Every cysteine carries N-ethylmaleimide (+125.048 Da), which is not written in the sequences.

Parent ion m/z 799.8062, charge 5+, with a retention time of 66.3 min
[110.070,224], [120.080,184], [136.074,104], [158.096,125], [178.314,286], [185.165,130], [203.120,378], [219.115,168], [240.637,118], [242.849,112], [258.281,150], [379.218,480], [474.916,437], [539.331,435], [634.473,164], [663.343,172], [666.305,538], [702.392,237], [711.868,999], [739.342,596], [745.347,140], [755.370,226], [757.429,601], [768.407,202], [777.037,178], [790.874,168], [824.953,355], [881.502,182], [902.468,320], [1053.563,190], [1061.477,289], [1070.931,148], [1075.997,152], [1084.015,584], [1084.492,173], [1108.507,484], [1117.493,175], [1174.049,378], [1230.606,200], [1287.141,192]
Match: LVMHYVSEHVENAGVHSGDATLILPPQDLDPETVRR
Reliability: 0.60
Peak annotations:
[110.070,224] "immonium H", [120.080,184] "?", [136.074,104] "immonium Y", [158.096,125] "?", [178.314,286] "?", [185.165,130] "a2", [203.120,378] "?", [219.115,168] "?", [240.637,118] "?", [242.849,112] "?", [258.281,150] "?", [379.218,480] "y6²⁺", [474.916,437] "y12³⁺", [539.331,435] "?", [634.473,164] "?", [663.343,172] "y11²⁺", [666.305,538] "int(PPQDLD)", [702.392,237] "?", [711.868,999] "y12²⁺", [739.342,596] "?", [745.347,140] "b21³⁺", [755.370,226] "b13²⁺", [757.429,601] "y6", [768.407,202] "y13²⁺", [777.037,178] "?", [790.874,168] "?", [824.953,355] "y14²⁺", [881.502,182] "y15²⁺", [902.468,320] "?", [1053.563,190] "y19²⁺", [1061.477,289] "?", [1070.931,148] "?", [1075.997,152] "?", [1084.015,584] "?", [1084.492,173] "?", [1108.507,484] "b21-H2O²⁺", [1117.493,175] "?", [1174.049,378] "b22²⁺", [1230.606,200] "b23²⁺", [1287.141,192] "b24²⁺"

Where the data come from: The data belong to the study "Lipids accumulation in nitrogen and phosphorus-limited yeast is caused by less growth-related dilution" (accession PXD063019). The study covers Yarrowia lipolytica and Rhodotorula toruloides. Recorded for this sample: strain: IFO0880; material: cells; method: label-free data-dependent acquisition, Orbitrap Fusion Lumos. The proteins had been digested by trypsin. Note that fragmentation was by HCD.